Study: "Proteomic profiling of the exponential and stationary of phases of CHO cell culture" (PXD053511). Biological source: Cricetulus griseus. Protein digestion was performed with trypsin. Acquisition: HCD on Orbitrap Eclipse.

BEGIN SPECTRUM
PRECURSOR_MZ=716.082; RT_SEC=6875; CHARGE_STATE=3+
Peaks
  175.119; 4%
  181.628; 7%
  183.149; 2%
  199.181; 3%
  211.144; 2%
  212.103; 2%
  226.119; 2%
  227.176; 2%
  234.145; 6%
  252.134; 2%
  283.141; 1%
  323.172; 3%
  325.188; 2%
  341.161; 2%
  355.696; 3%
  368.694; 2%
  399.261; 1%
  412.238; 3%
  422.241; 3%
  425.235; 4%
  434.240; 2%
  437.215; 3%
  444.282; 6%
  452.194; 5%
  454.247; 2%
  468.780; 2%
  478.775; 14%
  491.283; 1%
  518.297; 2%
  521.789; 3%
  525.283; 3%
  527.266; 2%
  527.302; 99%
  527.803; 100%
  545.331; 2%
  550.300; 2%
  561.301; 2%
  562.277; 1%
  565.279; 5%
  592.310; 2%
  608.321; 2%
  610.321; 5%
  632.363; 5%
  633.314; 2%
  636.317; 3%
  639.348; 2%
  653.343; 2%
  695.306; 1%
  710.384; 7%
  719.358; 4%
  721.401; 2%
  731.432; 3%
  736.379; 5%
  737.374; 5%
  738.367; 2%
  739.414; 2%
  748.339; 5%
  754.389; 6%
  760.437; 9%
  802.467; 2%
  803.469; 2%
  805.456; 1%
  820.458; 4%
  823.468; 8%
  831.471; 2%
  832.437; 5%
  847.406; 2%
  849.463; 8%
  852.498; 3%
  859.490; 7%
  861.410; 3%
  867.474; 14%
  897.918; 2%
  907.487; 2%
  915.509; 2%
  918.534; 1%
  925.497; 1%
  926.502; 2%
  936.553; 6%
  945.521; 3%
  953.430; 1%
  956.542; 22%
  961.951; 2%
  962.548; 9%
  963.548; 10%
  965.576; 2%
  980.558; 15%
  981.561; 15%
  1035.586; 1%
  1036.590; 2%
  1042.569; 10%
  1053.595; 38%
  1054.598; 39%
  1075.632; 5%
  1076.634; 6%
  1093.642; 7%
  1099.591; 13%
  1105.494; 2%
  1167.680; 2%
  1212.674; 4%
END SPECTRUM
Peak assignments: y2 +SK at 234.145, y4 +PL at 444.282, y5 +T at 545.331, y6 +S at 632.363, y7 +V at 731.432, y8 +A at 802.467, y9 +G at 859.490, y10 +P at 956.542, y10++ at 478.775, y11 +P at 1053.595, y11++ at 527.302, b2 +QP at 226.119, b6 at 653.343, b7 +T at 754.389, b8 +L at 867.474, b9 +L at 980.558, b10 +L at 1093.642, y11-H2O at 1035.586, y11-H2O++ at 518.297, b4-NH3 at 452.194, b5-NH3 at 565.279, b6-NH3 at 636.317, b7-H2O at 736.379, b8-H2O at 849.463, b9-H2O at 962.548, b10-H2O at 1075.632, internal LP-CO at 183.149, internal LL-CO at 199.181, internal LP at 211.144, internal LL at 227.176, internal PPG at 252.134, internal PPGA at 323.172, internal PGAV at 325.188, internal PWG at 341.161, internal LATL at 399.261, internal PPGAV at 422.241, internal PWGL at 454.247, internal PWGLA at 525.283, y11++ iso1 at 527.803, b9-H2O iso1 at 963.548, b9 iso1 at 981.561, y11-H2O iso1 at 1036.590, y11 iso1 at 1054.598, b10-H2O iso1 at 1076.634
Best hit: QPWGLATLLLPPGAVSTPLSK [0.99]
PTMs: none
Matched intensity: 73%
Measured neutral mass: 2145.224 Da
Order not shown by the fragments: Q1-P2, W3-A6, P18-L19, S20-K21